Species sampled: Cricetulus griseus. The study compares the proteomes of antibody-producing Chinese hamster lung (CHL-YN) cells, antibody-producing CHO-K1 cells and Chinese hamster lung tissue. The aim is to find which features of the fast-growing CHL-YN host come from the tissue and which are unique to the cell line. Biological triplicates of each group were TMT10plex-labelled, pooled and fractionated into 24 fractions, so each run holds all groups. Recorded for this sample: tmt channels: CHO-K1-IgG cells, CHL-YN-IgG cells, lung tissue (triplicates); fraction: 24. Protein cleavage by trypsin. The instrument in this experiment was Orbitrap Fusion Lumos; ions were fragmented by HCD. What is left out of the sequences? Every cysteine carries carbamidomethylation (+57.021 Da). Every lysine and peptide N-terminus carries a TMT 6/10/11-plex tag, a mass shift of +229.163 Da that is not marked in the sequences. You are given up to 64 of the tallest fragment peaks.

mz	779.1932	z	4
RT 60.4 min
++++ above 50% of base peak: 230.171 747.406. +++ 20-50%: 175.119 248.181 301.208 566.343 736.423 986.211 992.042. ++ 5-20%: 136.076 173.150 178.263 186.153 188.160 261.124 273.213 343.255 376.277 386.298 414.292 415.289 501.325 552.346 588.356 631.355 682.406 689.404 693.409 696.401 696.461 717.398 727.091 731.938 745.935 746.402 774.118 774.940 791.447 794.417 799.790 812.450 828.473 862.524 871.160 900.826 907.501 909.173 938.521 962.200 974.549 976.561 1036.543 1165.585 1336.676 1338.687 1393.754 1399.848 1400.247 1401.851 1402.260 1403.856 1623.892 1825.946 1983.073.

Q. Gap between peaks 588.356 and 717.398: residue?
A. Measured gap 129.042 versus residue mass 129.043: a match to glutamate (E).

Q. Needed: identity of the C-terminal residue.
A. R, that is, arginine.

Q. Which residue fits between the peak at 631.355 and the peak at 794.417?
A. Gap of 163.062 observed, consistent with residue mass 163.063 for tyrosine (Y).

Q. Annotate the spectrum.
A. 175.119 -> y1 +R, 631.355 -> y5, 794.417 -> y6 +Y, 907.501 -> y7 +L, 1036.543 -> y8 +E, 1165.585 -> y9 +E, 1623.892 -> y11 +TK, 812.450 -> y11++, 1983.073 -> y14 +PYV, 992.042 -> y14++, 799.790 -> y16+++ +GK, 900.826 -> y19+++ +SSE, 938.521 -> y20+++ +L, 301.208 -> b1 +A, 414.292 -> b2 +L, 501.325 -> b3 +S, 588.356 -> b4 +S, 717.398 -> b5 +E, 566.343 -> b7++ +GK, 696.401 -> b9++ +PY, 745.935 -> b10++ +V, 693.409 -> b13+++ +TKE, 736.423 -> b14+++ +E, 774.118 -> b15+++ +L, 828.473 -> b16+++ +Y, 871.160 -> b17+++ +Q, 909.173 -> b18+++ +N, 273.213 -> a1, 386.298 -> a2, 689.404 -> a5, 774.940 -> precursor-NH3++++, 261.124 -> int PY, 415.289 -> int GK, 136.076 -> imm(Y), 230.171 -> whole tag

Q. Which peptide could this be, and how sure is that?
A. ALSSEGKPYVTKEELYQNLTR
Confidence: high, 99%

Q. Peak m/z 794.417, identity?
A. At m/z 794.417 the ion is y6, which denotes the last 6 residues (YQNLTR), charge 1+.

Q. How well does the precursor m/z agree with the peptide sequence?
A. The calculated m/z is 779.1917, so the error is +1.9 ppm.

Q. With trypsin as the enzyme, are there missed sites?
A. Yes, 1; the enzyme did not cut after K12.